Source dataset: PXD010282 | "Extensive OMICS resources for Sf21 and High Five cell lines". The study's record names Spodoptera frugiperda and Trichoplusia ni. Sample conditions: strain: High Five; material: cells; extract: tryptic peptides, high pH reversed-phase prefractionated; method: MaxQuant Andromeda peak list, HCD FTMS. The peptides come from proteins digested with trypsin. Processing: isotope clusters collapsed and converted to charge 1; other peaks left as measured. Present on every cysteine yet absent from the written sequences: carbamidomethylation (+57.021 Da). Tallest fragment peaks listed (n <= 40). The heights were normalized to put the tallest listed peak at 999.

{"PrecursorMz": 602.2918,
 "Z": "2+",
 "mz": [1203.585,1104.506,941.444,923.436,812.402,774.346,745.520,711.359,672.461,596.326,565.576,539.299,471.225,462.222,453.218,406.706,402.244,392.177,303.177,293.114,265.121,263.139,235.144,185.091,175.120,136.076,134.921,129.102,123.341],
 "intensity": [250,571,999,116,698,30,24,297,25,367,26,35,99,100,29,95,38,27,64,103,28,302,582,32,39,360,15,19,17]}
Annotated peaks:
y1 +R 175.120
y2 +Q 303.177
y3 +V 402.244
y4 +H 539.299
y5 +G 596.326
y6 +N[+0.9840] 711.359
y7 +T 812.402
y7^2 406.706
y8 +E 941.444
y8^2 471.225
y9 +Y 1104.506
b2 +VY 263.139
b3 +E 392.177
y8-18 923.436
y8-18^2 462.222
a2 235.144
int. YE 293.114
immonium Y 136.076
Peptide call: VYETN[+0.9840]GHVQR
Probability correct: 0.99
Next best: none
Monoisotopic mass: 1202.5680 Da | Error: +0.9 ppm | Taxon: Trichoplusia ni | Measured neutral mass: 1202.569 Da | Order not shown by the fragments: none